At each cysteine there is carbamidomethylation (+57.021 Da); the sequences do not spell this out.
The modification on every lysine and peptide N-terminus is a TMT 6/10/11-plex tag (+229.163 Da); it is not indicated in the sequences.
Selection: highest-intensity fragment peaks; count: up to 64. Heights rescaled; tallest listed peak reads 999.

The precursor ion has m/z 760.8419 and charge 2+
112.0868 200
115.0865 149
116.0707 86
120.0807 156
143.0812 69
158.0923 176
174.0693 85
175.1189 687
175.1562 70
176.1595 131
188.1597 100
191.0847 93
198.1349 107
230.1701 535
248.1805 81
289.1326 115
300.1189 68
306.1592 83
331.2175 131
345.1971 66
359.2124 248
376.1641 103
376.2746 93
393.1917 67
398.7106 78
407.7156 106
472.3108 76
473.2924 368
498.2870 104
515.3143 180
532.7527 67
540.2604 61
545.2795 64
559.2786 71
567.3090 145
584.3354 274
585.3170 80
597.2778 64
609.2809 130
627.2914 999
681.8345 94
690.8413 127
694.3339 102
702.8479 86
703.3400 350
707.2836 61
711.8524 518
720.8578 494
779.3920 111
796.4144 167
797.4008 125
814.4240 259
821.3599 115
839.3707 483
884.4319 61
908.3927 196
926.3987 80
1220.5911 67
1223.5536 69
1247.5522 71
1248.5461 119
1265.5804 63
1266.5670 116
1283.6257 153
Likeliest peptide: ERS(ph)PDSFSMR [75%]; ERSPDS(ph)FSMR [25%]
These differ only in where the modification sits.
Source protein: X-linked retinitis pigmentosa GTPase regulator (RPGR, Q92834)
Precursor neutral mass: 1519.669 Da
Annotation under the best match: imm. R-NH3 = 112.0868; imm. F = 120.0807; y1-NH3 = 158.0923; y1 = 175.1189; tag ion = 230.1701; y2-NH3 = 289.1326; int(PDS) = 300.1189; y2 = 306.1592; a1 = 331.2175; b1 = 359.2124; y3-NH3 = 376.1641; y3 = 393.1917; b5-H3PO4^2+ = 398.7106; b2-NH3 = 498.2870; b2 = 515.3143; y9-H3PO4^2+ = 532.7527; y4 = 540.2604; b8-H3PO4^2+ = 559.2786; b3-H3PO4 = 584.3354; y5-H2O = 609.2809; y5 = 627.2914; prec-H3PO4^2+ = 711.8524; b5-H3PO4 = 796.4144; y7-H2O = 821.3599; y7 = 839.3707; y8-H3PO4 = 908.3927

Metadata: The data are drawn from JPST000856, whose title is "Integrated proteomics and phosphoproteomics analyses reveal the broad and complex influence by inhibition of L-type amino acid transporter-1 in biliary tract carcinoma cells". Taxon: Homo sapiens. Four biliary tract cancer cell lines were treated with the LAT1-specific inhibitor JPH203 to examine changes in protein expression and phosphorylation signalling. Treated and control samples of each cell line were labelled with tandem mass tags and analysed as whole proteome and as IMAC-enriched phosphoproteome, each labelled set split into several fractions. Peptides were produced with trypsin as the protease. The instrument was Q Exactive.